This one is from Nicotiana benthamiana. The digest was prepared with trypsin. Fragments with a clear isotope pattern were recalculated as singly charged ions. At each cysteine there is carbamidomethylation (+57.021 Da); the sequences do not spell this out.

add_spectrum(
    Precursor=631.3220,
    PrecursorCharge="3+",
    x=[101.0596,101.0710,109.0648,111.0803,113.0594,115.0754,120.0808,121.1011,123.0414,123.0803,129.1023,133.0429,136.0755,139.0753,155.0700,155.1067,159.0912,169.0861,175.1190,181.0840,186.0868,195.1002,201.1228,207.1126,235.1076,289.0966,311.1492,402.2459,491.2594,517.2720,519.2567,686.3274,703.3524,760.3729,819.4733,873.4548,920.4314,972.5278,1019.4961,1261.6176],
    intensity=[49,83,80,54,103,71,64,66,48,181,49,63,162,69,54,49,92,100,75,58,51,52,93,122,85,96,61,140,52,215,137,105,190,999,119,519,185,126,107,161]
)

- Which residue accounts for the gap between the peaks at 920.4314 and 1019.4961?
  The gap is 99.0647, which matches valine (V), residue mass 99.0684.

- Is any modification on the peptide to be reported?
  None.

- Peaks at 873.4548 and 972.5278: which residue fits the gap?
  Subtraction gives 99.0730, which matches the residue mass of valine (V) (99.0684).

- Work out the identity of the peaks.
  175.1190 y1 +R; 402.2459 y3 +IN; 517.2720 y4 +D; 703.3524 y5 +W; 760.3729 y6 +G; 873.4548 y7 +L; 972.5278 y8 +V; 235.1076 b2 +AY; 519.2567 b5 +GQV; 920.4314 b8 +ICQ; 1019.4961 b9 +V; 686.3274 y5-17; 207.1126 a2; 491.2594 a5; 186.0868 GQ internal; 289.0966 CQ internal; 101.0710 Q immonium; 133.0429 C(cam) immonium; 136.0755 Y immonium; 159.0912 W immonium

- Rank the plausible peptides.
  AYGQVICQVLGWDINR (0.99)

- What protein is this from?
  Uncharacterized protein LOC107765605 isoform X1 (LOC107765605, A0AC58SDY5, Nicotiana tabacum), residues 231 to 246.